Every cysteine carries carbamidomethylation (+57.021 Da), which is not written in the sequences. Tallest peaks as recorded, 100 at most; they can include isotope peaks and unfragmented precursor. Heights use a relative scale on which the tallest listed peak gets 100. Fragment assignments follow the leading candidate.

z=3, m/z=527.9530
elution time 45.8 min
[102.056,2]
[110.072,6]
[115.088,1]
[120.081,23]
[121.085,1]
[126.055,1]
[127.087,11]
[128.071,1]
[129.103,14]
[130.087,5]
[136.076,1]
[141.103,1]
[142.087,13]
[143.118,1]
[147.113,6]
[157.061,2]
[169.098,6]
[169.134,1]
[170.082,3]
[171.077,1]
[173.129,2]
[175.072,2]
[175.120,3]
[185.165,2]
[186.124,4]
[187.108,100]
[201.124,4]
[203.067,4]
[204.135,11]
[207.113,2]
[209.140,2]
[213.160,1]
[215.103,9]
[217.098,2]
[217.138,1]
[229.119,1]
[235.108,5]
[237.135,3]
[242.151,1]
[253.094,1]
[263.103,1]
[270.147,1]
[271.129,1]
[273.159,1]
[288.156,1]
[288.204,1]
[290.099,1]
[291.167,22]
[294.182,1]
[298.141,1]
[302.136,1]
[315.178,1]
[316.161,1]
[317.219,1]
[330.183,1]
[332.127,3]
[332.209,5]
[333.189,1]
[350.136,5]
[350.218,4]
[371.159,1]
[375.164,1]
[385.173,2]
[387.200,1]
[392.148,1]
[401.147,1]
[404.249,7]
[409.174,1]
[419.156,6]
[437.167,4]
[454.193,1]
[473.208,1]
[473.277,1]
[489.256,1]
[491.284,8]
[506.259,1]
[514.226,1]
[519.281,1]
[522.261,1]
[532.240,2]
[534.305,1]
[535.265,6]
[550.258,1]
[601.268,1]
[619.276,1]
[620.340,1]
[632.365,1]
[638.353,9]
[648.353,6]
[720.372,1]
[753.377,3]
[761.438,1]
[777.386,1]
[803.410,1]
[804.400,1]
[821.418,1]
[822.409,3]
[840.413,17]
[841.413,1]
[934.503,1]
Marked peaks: y1 +R at 175.120 | y3 +GT at 333.189 | y5 +MA at 535.265 | y6 +L at 648.353 | y7 +I at 761.438 | b2 +HV at 237.135 | b3 +I at 350.218 | b5 +PS at 534.305 | b7 +GE at 720.372 | b8 +T at 821.418 | b9 +I at 934.503 | y3-H2O at 315.178 | y3-NH3 at 316.161 | y4-NH3 at 387.200 | b3-H2O at 332.209 | b8-H2O at 803.410 | a2 at 209.140 | imm. E at 102.056 | imm. H at 110.072
Putative peptide: HVIPSGETILMAGTR [favoured]
Measured neutral mass: 1580.837 Da
Another precursor seems to contribute: DVSDFSLSGK [z=2] - y1 at 147.113 | y2 at 204.135 | b2 at 215.103 | y3 at 291.167 | b3 at 302.136 | y4 at 404.249 | y5 at 491.284 | y6 at 638.353 | y7 at 753.377 | y8 at 840.413

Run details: Experimental condition: material: cell pellet. Digestion enzyme: trypsin. Instrument for these spectra: Q Exactive.